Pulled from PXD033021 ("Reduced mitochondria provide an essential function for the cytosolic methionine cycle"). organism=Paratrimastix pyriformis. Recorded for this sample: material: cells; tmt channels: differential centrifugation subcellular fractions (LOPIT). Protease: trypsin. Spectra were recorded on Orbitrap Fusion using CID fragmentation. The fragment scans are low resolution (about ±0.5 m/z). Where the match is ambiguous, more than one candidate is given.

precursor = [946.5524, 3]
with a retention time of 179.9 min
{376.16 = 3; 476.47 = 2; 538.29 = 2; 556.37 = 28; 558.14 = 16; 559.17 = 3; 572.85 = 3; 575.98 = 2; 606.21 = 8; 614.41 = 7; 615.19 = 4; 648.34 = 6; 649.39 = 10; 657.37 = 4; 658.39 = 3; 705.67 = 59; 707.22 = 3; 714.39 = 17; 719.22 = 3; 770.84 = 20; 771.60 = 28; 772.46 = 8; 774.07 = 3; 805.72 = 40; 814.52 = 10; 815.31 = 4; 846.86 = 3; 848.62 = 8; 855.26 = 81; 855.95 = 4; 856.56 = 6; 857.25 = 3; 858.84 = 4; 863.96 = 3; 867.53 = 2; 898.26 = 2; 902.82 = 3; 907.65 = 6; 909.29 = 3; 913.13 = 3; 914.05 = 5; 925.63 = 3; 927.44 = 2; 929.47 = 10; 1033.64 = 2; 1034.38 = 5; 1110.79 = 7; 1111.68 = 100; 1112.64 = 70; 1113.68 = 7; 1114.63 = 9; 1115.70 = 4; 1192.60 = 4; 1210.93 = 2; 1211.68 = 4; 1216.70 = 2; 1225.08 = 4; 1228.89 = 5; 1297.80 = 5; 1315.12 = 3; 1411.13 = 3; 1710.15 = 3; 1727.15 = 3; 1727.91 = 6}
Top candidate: [TMT6plex]-IDQASISGILSLLSVPNEPAQVK[TMT6plex], 99%
Modifications: a TMT 6/10/11-plex tag on the N-terminus and a TMT 6/10/11-plex tag on K23 | Chemical formula: C121[13C]8H219N29[15N]2O39 | Calculated mass: 2836.6316 Da | Mass error: +1.3 ppm | Bond coverage: 6 of 22 | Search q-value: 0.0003 | Organism: Paratrimastix pyriformis | Measured neutral mass: 2836.635 Da
Labelled peaks: {"y8": 1111.68, "b15-H2O^2": 855.26, "y8+i": 1112.64, "b12-H2O^2 or y11^2": 705.67, "b14-H2O^2 or y13^2": 805.72, "y5": 771.60, "y8^2": 556.37, "b13^2": 770.84, "b12^2": 714.39, "b9^2": 558.14, "b14^2": 814.52, "b9": 1114.63, "y5+i": 772.46, "y10": 1297.80, "b18^2": 1034.38, "b9+i": 1115.70, "b15": 1727.15}